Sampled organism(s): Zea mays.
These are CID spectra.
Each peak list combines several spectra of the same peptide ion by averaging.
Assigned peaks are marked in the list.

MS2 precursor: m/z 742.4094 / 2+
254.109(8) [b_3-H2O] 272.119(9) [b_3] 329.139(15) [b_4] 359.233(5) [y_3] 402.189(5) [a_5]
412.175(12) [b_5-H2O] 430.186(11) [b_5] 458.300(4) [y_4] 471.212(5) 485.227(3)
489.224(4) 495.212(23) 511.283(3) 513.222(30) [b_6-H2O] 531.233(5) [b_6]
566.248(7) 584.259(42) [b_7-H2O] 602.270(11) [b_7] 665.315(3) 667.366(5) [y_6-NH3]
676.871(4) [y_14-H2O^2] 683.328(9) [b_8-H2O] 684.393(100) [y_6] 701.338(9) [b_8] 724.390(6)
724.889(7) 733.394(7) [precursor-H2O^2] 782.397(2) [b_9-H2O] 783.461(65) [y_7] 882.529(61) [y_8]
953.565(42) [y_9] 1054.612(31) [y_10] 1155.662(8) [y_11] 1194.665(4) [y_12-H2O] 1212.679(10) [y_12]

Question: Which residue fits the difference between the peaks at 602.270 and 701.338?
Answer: The match is valine (V): gap 99.068, residue mass 99.068.

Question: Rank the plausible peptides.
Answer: [Acetyl]-ASAGTTAVVPEVALR
Confidence: 0.99

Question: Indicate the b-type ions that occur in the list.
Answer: b3, b4, b5, b6, b7 and b8.